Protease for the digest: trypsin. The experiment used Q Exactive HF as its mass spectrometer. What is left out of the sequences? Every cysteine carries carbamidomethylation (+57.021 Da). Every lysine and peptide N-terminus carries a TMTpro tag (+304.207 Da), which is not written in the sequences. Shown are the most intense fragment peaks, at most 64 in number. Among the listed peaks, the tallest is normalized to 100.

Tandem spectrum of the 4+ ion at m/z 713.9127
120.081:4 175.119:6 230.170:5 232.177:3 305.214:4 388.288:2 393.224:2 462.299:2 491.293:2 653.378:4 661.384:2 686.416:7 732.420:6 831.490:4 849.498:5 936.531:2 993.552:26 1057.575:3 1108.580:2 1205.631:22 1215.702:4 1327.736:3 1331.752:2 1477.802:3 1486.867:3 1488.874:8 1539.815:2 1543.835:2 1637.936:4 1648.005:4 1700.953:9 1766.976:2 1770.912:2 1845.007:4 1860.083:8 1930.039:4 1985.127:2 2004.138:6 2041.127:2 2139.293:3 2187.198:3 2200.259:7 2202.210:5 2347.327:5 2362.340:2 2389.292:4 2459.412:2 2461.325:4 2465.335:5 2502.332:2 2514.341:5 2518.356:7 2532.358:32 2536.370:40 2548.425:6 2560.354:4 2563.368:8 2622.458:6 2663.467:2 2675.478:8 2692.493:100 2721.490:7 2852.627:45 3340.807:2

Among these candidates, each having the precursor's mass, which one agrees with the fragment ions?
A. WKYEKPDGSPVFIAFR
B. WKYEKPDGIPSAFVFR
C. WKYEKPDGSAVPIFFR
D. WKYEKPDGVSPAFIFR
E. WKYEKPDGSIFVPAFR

Candidate A: WKYEKPDGSPVFIAFR.

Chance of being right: 99%
Assigned peaks: 120.08 (immonium F); 175.12 (y1); 305.21 (tag ion); 393.22 (y3); 462.30 (b2²⁺); 491.29 (b1); 653.38 (y5); 849.50 (y7); 936.53 (y8); 993.55 (y9); 1108.58 (y10); 1205.63 (y11); 1215.70 (b4); 1637.94 (y12); 1648.01 (b5); 1766.98 (y13); 1860.08 (b7); 1930.04 (y14); 2004.14 (b9); 2200.26 (b11); 2347.33 (b12); 2362.34 (y15); 2852.63 (precursor)